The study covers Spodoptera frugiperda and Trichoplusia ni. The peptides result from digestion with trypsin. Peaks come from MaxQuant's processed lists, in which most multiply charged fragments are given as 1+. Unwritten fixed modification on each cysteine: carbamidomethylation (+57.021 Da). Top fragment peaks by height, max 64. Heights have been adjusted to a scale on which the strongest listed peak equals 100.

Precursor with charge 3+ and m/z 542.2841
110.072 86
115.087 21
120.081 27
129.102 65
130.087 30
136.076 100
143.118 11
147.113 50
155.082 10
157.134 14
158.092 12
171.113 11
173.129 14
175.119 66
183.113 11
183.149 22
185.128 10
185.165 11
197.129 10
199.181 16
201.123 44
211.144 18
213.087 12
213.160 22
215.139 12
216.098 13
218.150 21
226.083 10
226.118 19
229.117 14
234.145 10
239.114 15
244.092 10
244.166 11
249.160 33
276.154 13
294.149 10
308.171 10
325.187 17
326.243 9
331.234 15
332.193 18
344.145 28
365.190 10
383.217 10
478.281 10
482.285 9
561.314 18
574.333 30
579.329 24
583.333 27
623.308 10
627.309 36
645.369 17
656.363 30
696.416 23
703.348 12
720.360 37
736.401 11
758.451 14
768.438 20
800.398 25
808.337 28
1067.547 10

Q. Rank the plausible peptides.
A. LGHGITPQTPLESM[+15.9949]K
Estimated confidence: 0.99

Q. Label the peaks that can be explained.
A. 110.072 (imm H); 129.102 (y1-H2O); 130.087 (y1-NH3); 143.118 (a2); 147.113 (y1); 171.113 (b2); 294.149 (y2); 308.171 (b3); 365.190 (b4); 478.281 (b5); 561.314 (b6-H2O); 579.329 (b6); 623.308 (y5); 656.363 (y6-CH4SO); 720.360 (y6)

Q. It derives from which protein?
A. Uroporphyrinogen decarboxylase (LOC118263767, A0A9R0F5V1, Spodoptera frugiperda), residues 386 to 400 (shared; other genes: 1).

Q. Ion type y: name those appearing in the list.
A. y1, y2, y5 and y6.

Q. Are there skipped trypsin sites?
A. The peptide contains none.